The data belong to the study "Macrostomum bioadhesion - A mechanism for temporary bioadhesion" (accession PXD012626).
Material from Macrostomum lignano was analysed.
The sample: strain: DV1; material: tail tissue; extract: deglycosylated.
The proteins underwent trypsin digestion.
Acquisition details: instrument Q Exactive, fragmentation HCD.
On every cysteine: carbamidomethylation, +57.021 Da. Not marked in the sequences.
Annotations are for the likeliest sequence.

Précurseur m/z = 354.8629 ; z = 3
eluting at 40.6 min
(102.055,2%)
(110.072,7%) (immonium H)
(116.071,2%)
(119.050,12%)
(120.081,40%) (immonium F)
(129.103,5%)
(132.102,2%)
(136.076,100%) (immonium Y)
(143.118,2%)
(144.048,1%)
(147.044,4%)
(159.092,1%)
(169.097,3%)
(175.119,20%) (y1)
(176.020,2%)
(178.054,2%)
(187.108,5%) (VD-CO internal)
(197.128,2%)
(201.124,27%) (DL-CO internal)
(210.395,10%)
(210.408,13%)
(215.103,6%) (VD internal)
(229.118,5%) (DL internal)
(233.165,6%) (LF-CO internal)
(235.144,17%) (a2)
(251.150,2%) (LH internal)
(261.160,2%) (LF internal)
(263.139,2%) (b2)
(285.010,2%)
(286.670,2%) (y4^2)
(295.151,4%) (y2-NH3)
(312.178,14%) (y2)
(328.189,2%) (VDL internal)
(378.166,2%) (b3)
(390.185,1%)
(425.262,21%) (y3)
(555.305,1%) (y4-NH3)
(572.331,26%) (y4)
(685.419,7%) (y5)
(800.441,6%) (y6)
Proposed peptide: YVDLFLHR (confident)
Modifications: none | Calculated mass: 1061.5658 Da | Observed mass: 1061.567 Da | Order taken from the database: Y1-V2